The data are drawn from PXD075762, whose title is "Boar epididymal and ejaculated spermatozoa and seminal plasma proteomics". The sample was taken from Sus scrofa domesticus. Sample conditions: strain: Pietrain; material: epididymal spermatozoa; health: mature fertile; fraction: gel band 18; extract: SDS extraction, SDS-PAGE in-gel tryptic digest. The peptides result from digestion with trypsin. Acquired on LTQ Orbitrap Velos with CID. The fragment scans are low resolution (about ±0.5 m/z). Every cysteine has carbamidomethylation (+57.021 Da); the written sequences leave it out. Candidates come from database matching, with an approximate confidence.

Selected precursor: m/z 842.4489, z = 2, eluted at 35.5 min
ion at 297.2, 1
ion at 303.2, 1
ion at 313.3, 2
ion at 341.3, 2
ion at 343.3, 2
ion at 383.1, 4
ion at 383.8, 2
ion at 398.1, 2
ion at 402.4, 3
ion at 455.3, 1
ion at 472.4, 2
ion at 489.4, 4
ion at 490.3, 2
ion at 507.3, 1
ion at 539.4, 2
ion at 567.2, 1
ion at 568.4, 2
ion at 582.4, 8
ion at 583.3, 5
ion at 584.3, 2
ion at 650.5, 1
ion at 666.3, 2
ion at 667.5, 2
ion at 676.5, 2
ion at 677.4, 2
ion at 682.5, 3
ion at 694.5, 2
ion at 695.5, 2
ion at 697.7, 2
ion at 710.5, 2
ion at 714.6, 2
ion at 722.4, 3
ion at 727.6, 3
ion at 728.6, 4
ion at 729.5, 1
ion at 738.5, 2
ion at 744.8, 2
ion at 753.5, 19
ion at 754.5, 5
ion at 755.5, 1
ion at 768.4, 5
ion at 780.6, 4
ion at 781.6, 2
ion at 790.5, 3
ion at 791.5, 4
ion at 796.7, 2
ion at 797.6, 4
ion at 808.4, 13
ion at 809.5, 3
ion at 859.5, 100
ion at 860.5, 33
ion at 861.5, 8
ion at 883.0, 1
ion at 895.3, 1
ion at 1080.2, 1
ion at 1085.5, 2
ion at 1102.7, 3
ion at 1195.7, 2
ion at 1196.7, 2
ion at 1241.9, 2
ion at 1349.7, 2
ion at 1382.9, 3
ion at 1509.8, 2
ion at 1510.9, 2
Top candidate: LQALRQDPCISVQR [0.99]
PTMs: only the fixed ones; Bonds covered: 8 of 13; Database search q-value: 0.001; Observed mass: 1682.883 Da
Assigned peaks: {"303.2": "y2", "313.3": "b3", "402.4": "y3", "489.4": "y4", "582.4": "b5", "682.5": "a6", "710.5": "b6", "797.6": "a7", "808.4": "b7-NH3", "809.5": "b7-NH3 13C", "859.5": "y7", "860.5": "y7 13C", "1085.5": "y9-NH3", "1102.7": "y9", "1195.7": "b10", "1196.7": "b10 13C", "1509.8": "b13", "1510.9": "b13 13C"}